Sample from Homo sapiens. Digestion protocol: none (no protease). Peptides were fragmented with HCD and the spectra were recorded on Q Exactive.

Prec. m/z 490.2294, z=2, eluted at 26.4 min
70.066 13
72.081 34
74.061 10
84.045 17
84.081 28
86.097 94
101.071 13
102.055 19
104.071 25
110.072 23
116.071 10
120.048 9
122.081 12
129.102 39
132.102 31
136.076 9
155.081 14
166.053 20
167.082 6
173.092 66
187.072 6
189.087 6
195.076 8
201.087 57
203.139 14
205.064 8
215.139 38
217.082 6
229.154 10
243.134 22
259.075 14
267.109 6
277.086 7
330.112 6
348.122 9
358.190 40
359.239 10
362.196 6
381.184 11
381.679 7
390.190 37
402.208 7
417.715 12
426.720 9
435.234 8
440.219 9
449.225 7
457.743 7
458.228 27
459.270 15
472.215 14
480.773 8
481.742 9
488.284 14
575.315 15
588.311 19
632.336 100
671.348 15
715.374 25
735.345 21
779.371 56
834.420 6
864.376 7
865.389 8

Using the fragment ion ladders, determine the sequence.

Precursor neutral mass is 978.444 Da (m/z 490.2294, charge state 2+).

y series, read from the C-terminus, starting from water plus a proton (19.018):
y1 132.102: +113.084 = L/I
y2 203.139: +71.037 = A
y3 359.239: +156.100 = R
y4 488.284: +129.045 = E
y5 575.315: +87.031 = S
y6 632.336: +57.021 = G
y7 779.371: +147.035 = M(+15.99)
From: last y ion; to: whole peptide (MH+); difference: 200.08 = a gap consistent with A + E, or C + P

b series, read from the N-terminus, starting from a proton (1.007):
b2 201.087: +200.080 = a gap consistent with A + E, or C + P
b3 348.122: +147.035 = M(+15.99)

Together the steps give (200.080 Da)M(ox)GSERAL, with each open stretch written as its mass. L is written for L/I.

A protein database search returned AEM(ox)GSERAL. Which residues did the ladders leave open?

200.080 = AE (calculated 200.080)
Whole peptide: calculated 978.444 Da, measured 978.444.

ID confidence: secure
Fragment assignments:
84.05 → imm. E-H2O
86.10 → imm. L/I
102.06 → imm. E
132.10 → y1
173.09 → a2
189.09 → internal-SE-CO
201.09 → b2
203.14 → y2
205.06 → internal-M(ox)G
217.08 → internal-SE
259.08 → internal-EM(ox)-H2O
277.09 → internal-EM(ox)
330.11 → b3-H2O
348.12 → b3
358.19 → y7-CH4SO++
359.24 → y3
381.18 → y7-H2O++
381.68 → y7-NH3++
390.19 → y7++
458.23 → precursor-CH4SO++
488.28 → y4
575.32 → y5
632.34 → y6
715.37 → y7-CH4SO
779.37 → y7